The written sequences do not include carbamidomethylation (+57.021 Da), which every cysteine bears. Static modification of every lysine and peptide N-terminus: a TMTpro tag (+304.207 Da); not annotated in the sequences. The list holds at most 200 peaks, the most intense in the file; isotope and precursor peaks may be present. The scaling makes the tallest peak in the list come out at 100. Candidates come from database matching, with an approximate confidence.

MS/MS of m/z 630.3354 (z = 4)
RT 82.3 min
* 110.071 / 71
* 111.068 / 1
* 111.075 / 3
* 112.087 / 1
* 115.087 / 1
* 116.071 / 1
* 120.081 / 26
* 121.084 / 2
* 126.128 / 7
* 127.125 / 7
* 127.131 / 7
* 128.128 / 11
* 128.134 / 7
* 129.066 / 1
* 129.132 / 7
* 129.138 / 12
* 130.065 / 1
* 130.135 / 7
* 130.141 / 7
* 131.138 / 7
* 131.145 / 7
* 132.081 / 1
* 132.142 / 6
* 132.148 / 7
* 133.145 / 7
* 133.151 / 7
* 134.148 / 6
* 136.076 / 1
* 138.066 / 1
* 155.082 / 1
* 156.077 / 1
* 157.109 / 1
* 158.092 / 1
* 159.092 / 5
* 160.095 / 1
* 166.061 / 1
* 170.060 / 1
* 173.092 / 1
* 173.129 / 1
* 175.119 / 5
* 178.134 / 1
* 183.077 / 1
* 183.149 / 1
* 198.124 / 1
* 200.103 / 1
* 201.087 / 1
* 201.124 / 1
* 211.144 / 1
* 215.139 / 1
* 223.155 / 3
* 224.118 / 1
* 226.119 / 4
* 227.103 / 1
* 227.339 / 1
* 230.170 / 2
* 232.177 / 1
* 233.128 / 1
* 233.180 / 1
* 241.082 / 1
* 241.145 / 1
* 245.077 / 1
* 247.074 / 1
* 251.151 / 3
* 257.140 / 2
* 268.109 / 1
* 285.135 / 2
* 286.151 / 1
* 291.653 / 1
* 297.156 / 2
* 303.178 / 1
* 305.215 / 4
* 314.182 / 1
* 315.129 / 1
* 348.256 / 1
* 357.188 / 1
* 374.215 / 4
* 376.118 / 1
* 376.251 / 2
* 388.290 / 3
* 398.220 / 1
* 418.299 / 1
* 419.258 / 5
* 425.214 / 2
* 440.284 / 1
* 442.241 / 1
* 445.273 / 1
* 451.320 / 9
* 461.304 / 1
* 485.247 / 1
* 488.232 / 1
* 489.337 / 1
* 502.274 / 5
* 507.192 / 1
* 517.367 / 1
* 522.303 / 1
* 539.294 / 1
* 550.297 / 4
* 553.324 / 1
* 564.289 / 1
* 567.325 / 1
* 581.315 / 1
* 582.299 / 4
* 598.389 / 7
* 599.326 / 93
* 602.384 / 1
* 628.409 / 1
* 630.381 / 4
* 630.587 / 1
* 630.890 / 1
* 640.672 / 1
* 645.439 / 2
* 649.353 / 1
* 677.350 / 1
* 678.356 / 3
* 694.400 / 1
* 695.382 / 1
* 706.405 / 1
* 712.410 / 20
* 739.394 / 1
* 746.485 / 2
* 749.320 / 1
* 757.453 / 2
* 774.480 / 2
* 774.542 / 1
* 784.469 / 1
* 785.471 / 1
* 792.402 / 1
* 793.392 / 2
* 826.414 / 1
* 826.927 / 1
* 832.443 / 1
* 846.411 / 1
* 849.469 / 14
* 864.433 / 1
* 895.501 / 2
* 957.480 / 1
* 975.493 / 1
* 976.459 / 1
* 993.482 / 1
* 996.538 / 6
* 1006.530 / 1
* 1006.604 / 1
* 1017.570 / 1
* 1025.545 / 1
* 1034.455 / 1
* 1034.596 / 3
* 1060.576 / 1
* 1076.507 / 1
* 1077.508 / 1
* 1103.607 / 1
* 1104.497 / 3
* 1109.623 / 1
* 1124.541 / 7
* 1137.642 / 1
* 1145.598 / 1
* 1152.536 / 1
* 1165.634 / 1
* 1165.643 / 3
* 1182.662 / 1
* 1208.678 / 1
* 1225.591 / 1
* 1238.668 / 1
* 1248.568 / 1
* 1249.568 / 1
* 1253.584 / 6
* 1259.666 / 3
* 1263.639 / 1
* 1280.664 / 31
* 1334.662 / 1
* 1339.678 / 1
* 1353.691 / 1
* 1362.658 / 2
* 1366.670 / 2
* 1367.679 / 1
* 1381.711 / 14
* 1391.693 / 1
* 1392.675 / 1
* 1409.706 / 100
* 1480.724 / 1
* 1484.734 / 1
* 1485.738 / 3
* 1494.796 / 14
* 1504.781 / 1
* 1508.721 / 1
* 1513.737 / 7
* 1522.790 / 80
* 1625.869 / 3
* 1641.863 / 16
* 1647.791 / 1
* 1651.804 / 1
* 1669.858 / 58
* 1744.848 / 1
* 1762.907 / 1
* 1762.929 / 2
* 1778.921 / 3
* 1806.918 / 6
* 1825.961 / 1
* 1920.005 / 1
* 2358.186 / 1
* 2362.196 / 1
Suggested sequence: ALREPYMDEIFHLPQAQR
Assignment confidence: 0.99
Could also be: none found
PTMs: only the fixed ones | Chemical formula: C107[13C]7H177N29[15N]2O31S | Explained intensity: 84% | Residues the ladder does not order: none
Labelled peaks: H immonium at 110.071; H immonium isotope at 111.075; R-NH3 immonium at 112.087; F immonium at 120.081; F immonium isotope at 121.084; reporter at 126.128; reporter at 127.125; reporter at 127.131; reporter at 128.128; reporter at 128.134; reporter at 129.132; reporter at 129.138; reporter at 130.135; reporter at 130.141; reporter at 131.138; reporter at 131.145; reporter at 132.142; reporter at 132.148; reporter at 133.145; reporter at 133.151; reporter at 134.148; Y immonium at 136.076; y1-H2O at 157.109; y1-NH3 at 158.092; y1 at 175.119; int LP-CO at 183.149; int PQ-CO at 198.124; int QA at 200.103; int LP at 211.144; int HL-CO at 223.155; int PQ at 226.119; int EP at 227.103; int DE at 245.077; int MD at 247.074; int HL at 251.151; int FH-CO at 257.140; int FH at 285.135; y2-NH3 at 286.151; y5-NH3++ at 291.653; int PQA at 297.156; y2 at 303.178; cleaved tag at 305.215; a1 at 348.256; y3-NH3 at 357.188; y3 at 374.215; int MDE at 376.118; b1 at 376.251; int IFH at 398.220; int PQAQ at 425.214; y4-NH3 at 485.247; b2 at 489.337; y4 at 502.274; int PYMD at 507.192; y5 at 599.326; b3-NH3 at 628.409; b13+++ at 640.672; b3 at 645.439; y11++ at 677.350; y6-NH3 at 695.382; y6 at 712.410; b16+++ at 739.394; a4 at 746.485; int PYMDEI at 749.320; b4-NH3 at 757.453; b4 at 774.480; b11-NH3++ at 826.927; y7-NH3 at 832.443; y7 at 849.469; y8 at 996.538; a6 at 1006.604; b6-NH3 at 1017.570; b6 at 1034.596; y9 at 1109.623; a7 at 1137.642; b7 at 1165.643; y10 at 1238.668; prec++ at 1259.666; b8-NH3 at 1263.639; b8 at 1280.664; y11 at 1353.691; a9 at 1381.711; b9-H2O at 1391.693; b9-NH3 at 1392.675; b9 at 1409.706; y12 at 1484.734; a10 at 1494.796; b10-H2O at 1504.781; b10 at 1522.790; a11 at 1641.863; y13 at 1647.791; b11 at 1669.858; y14 at 1744.848; a12 at 1778.921; b12 at 1806.918; b13 at 1920.005

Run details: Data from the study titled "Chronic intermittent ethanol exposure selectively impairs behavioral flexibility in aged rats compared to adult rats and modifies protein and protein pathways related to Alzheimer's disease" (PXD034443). Material from Rattus norvegicus was analysed. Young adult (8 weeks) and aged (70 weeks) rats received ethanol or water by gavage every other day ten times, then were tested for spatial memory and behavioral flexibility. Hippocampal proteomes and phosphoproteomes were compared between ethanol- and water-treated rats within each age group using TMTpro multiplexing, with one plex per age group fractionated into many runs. The sample: material: hippocampus; time: young adult (8 weeks old at start); tmt mix: ethanol gavage and water gavage rats; fraction: 2. Proteolytic enzyme: trypsin. Spectrometer: Q Exactive HF.